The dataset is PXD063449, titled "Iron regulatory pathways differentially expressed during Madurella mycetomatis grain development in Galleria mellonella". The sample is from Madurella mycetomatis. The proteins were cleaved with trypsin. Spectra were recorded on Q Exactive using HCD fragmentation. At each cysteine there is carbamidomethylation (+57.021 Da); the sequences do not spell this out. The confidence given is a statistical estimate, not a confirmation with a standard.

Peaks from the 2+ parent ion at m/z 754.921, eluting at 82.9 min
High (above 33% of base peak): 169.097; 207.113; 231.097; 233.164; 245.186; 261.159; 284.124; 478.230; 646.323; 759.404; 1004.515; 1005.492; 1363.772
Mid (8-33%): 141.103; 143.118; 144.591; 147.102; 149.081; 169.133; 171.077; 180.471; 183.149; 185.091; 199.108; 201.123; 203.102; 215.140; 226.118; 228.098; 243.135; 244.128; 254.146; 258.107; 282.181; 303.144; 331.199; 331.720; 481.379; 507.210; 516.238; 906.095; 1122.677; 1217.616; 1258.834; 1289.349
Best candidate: SFKDPAISTGIFLL
Confidence: 80%
Explained peaks: 207.11: a2; 245.19: y2; 282.18: internal-PAI; 284.12: internal-DPA; 478.23: b4; 646.32: b6; 759.40: b7; 1004.52: b10